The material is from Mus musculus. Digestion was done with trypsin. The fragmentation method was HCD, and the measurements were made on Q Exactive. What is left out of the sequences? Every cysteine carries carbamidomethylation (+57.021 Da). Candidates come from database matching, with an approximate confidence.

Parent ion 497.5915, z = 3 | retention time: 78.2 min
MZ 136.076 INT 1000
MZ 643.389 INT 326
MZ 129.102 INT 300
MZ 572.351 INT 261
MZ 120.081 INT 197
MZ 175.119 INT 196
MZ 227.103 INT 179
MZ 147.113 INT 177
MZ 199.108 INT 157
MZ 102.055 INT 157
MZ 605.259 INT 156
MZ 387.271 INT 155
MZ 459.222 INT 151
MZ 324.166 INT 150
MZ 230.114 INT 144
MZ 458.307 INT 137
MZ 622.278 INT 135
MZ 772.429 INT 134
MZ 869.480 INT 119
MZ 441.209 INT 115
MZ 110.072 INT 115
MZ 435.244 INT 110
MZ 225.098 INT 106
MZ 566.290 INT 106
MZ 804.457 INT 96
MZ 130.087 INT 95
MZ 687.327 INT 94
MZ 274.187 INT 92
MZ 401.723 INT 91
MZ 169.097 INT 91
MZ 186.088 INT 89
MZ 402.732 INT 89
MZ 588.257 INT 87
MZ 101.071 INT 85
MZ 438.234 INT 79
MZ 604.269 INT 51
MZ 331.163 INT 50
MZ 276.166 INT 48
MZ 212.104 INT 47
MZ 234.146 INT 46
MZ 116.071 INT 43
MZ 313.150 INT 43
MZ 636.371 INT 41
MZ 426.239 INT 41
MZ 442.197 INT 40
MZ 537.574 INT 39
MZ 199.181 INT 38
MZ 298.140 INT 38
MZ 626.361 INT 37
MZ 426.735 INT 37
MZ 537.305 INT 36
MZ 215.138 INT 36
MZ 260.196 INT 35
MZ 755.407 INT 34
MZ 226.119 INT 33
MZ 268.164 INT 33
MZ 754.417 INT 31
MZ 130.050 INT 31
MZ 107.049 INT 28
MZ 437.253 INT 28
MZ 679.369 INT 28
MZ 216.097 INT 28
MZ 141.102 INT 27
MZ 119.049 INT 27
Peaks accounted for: y(1) at 175.12, y(2) at 274.19, y(3) at 387.27, y(4) at 458.31, y(5) at 572.35, y(6) at 643.39, y(7) at 772.43, y(8) at 869.48, y(8)^2 at 435.24, b(2) at 230.11, b(3) at 331.16, b(4) at 459.22, b(5) at 622.28, y(6)-NH3 at 626.36, y(7)-H2O at 754.42, y(7)-NH3 at 755.41, y(8)-H2O^2 at 426.24, y(8)-NH3^2 at 426.74, b(2)-H2O at 212.10, b(3)-H2O at 313.15, b(4)-H2O at 441.21, b(4)-NH3 at 442.20, b(5)-H2O at 604.27, b(5)-NH3 at 605.26, a(1) at 101.07, AN internal at 186.09, PE-CO internal at 199.11, PE internal at 227.10, PEA internal at 298.14, immonium E at 102.06, immonium Y at 136.08
Sequence: QTTQYPEANALVR - very high, 99%
PTMs: none
Elemental formula: C64H103N19O22
Calculated monoisotopic mass: 1489.7525 Da
Mass error: +0.1 ppm
Matched intensity: 63%
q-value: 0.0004
Apparently also in the isolation window: KDESQVPAVVGFSK (3+, m/z 497.60): y(1) at 147.11, y(2) at 234.15, y(4) at 438.23, y(5) at 537.31, b(5) at 588.26, y(6) at 636.37, b(6) at 687.33, y(8) at 804.46